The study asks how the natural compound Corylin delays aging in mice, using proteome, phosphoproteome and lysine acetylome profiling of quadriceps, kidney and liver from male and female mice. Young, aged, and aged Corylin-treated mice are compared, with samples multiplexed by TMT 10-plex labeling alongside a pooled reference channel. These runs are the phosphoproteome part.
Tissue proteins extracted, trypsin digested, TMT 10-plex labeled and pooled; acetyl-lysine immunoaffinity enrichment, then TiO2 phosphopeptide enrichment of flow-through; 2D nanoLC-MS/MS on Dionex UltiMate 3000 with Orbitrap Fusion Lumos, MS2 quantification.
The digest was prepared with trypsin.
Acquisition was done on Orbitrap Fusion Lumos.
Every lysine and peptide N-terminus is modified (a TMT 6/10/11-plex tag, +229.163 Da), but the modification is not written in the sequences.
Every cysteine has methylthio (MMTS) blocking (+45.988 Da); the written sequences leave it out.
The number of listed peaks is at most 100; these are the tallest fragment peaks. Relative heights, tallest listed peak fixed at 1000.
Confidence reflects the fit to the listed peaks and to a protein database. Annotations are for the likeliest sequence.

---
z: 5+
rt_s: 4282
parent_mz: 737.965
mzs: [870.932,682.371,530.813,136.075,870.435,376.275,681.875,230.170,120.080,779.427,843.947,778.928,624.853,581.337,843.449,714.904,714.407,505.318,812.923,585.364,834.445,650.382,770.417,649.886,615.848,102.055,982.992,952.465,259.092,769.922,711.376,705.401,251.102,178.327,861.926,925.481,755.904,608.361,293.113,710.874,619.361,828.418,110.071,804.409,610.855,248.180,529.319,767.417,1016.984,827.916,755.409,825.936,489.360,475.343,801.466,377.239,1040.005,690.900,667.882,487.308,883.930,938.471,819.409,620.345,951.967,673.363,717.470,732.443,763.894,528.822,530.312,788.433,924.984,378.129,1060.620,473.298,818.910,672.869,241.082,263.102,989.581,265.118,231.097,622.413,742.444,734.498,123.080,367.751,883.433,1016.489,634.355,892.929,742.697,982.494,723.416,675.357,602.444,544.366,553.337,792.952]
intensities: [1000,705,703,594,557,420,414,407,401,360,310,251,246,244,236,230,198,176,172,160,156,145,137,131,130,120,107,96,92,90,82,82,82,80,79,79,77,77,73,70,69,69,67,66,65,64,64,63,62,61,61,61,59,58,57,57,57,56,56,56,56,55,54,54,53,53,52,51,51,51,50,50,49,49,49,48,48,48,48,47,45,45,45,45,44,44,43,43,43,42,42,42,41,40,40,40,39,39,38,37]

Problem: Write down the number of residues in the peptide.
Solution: A total of 25 residues.

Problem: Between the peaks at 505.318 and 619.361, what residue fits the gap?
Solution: The gap equals 114.043 and corresponds to asparagine (N), which has a residue mass of 114.043.

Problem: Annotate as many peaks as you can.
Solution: 102.06 is immonium E; 120.08 is immonium F; 136.08 is immonium Y; 230.17 is cleaved tag; 231.10 is internal-EE-CO; 241.08 is internal-EE-H2O; 259.09 is internal-EE; 263.10 is internal-FD; 265.12 is internal-YE-CO; 293.11 is internal-YE; 367.75 is b2²⁺; 376.28 is y1; 377.24 is b1; 378.13 is internal-FDD; 473.30 is b5²⁺; 487.31 is y2-H2O; 505.32 is y2; 528.82 is y7-H3PO4²⁺; 529.32 is y7-H3PO4²⁺ isotope; 530.81 is b6²⁺; 581.34 is b7²⁺; 585.36 is y8-H3PO4²⁺; 615.85 is b8-H2O²⁺; 619.36 is y3; 624.85 is b8²⁺; 634.36 is y8²⁺; 649.89 is y9-H3PO4²⁺; 650.38 is y9-H3PO4²⁺ isotope; 672.87 is b9-H2O²⁺; 673.36 is b9-NH3²⁺; 681.88 is b9²⁺; 714.41 is y10-H3PO4²⁺; 714.90 is y10-H3PO4²⁺ isotope; 717.47 is b2-NH3; 732.44 is y4; 734.50 is b2; 755.41 is b10²⁺; 755.90 is b10²⁺ isotope; 778.93 is y11-H3PO4²⁺; 779.43 is y11-H3PO4²⁺ isotope; 801.47 is y5-H3PO4; 804.41 is b11-NH3²⁺; 812.92 is b11²⁺; 818.91 is y11-H2O²⁺; 819.41 is y11-NH3²⁺; 827.92 is y11²⁺; 828.42 is y11²⁺ isotope; 843.45 is y12-H3PO4²⁺; 843.95 is y12-H3PO4²⁺ isotope; 861.93 is b12-NH3²⁺; 870.44 is b12²⁺; 870.93 is b12²⁺ isotope; 883.43 is y12-H2O²⁺; 883.93 is y12-NH3²⁺; 924.98 is y13-H3PO4²⁺; 925.48 is y13-H3PO4²⁺ isotope; 951.97 is b13²⁺; 952.47 is b13²⁺ isotope; 982.49 is y14-H3PO4²⁺; 1016.49 is b14²⁺; 1016.98 is b14²⁺ isotope; 1040.01 is y15-H3PO4²⁺; 1060.62 is b6

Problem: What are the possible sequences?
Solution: FKGPGDTSNFDDYEEEEIRVS[+79.9663]INEK [confident]

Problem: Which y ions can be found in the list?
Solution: y1, y2, y3, y4, y8 and y11.

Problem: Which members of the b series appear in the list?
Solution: b1, b2, b5, b6, b7, b8, b9, b10, b11, b12, b13 and b14.

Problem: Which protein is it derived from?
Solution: cAMP-dependent protein kinase catalytic subunit alpha (Prkaca, P05132), residues 319 to 343.